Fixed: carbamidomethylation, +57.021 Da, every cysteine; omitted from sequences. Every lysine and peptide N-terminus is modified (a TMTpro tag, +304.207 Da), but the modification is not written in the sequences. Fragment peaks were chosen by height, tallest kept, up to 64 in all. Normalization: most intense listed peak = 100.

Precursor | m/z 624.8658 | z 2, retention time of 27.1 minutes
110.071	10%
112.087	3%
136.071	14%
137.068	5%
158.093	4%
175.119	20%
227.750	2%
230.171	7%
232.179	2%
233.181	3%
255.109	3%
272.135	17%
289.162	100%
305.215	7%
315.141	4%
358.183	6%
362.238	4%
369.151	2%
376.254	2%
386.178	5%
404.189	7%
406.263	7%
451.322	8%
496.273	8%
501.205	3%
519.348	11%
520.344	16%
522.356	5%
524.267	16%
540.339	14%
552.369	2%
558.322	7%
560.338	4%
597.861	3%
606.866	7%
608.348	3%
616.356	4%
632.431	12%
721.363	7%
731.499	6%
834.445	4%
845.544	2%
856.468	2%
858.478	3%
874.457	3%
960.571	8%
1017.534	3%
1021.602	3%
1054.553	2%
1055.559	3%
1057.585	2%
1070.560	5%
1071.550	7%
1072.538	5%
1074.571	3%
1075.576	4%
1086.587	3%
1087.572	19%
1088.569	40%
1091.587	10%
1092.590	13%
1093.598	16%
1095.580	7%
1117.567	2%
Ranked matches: {"TLLVNN[+0.9840]NR": "almost certain, 99%"}
Mods: deamidation on N6
Elemental formula: C47[13C]7H94N14[15N]2O17
Monoisotopic mass: 1247.7158 Da
Error: +1.0 ppm
Bonds covered: 7 of 7
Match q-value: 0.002
Precursor neutral mass: 1247.717 Da
Order not fixed by the main ion series: none
Explained peaks:
- 175.119: y1
- 289.162: y2
- 404.189: y3
- 406.263: b1
- 519.348: b2
- 632.431: b3
- 731.499: b4
- 845.544: b5
- 960.571: b6
- 158.093: y1-NH3
- 272.135: y2-NH3
- 386.178: y3-H2O
- 501.205: y4-NH3
- 1057.585: b7-NH3
- 616.356: precursor-NH3²⁺
- 112.087: immonium R-NH3
- 305.215: tag ion

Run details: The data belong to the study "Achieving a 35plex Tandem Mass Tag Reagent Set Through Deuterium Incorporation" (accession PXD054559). The specimen is from Homo sapiens. Enzymatic digestion was performed using trypsin. Peptides were fragmented with HCD.